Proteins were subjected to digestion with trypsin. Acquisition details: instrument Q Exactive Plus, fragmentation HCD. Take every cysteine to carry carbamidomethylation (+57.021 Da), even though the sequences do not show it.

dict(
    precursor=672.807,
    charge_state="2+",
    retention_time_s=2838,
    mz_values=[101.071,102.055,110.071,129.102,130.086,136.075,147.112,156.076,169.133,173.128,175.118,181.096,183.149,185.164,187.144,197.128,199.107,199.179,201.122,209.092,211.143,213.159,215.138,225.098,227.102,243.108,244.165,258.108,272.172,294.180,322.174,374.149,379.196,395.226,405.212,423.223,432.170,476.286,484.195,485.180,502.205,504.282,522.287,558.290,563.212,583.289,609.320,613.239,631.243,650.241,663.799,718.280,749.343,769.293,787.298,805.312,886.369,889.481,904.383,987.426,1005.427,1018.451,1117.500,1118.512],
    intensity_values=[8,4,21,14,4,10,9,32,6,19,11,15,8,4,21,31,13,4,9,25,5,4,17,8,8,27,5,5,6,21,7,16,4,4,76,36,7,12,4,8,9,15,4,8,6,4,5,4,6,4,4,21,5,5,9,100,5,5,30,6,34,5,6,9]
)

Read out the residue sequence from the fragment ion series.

For the precursor at m/z 672.807 in charge state 2+, the neutral mass is 1343.599 Da.

Series: y; read from: C-terminus; start: water plus a proton (19.018):
y1 156.076: +137.058 = H
y2 243.108: +87.032 = S
y3 374.149: +131.041 = M
y4 502.205: +128.056 = Q
y5 631.243: +129.038 = E
y6 718.280: +87.037 = S
y7 805.312: +87.032 = S
y8 904.383: +99.071 = V
y9 1005.427: +101.044 = T
y10 1118.512: +113.085 = L/I
From the final y ion to the whole peptide (MH+): 226.09 = a gap consistent with E + P

Reading, N- to C-terminus: (226.09 Da)LTVSSEQMSH (unresolved stretches are given as masses). L = Leu or Ile.

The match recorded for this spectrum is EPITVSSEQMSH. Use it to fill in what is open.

226.09 Da is EP, whose residues add up to 226.095.
Total: 1343.603 Da calculated, 1343.599 Da from the precursor.

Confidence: confident
Assignments: 805.312 y7 | 423.223 b4-H2O | 1005.427 y9 | 156.076 y1 | 197.128 IT-H2O internal | 904.383 y8 | 243.108 y2 | 209.092 b2-H2O | 187.144 IT-CO internal | 718.280 y6 | 110.071 immonium H | 173.128 TV-CO internal | 215.138 IT internal | 374.149 y3 | 199.107 a2 | 1118.512 y10 | 201.122 TV internal | 787.298 y7-H2O | 502.205 y4 | 183.149 PI-CO internal | 485.180 y4-NH3 | 225.098 y2-H2O | 101.071 immonium Q | 227.102 b2 | 432.170 SSEQ internal | 322.174 b3-H2O | 631.243 y5 | 987.426 y9-H2O | 886.369 y8-H2O | 258.108 EQ internal | 211.143 PI internal | 609.320 b6-H2O | 484.195 y4-H2O | 613.239 y5-H2O | 522.287 b5-H2O | 663.799 parent-H2O++ | 102.055 a1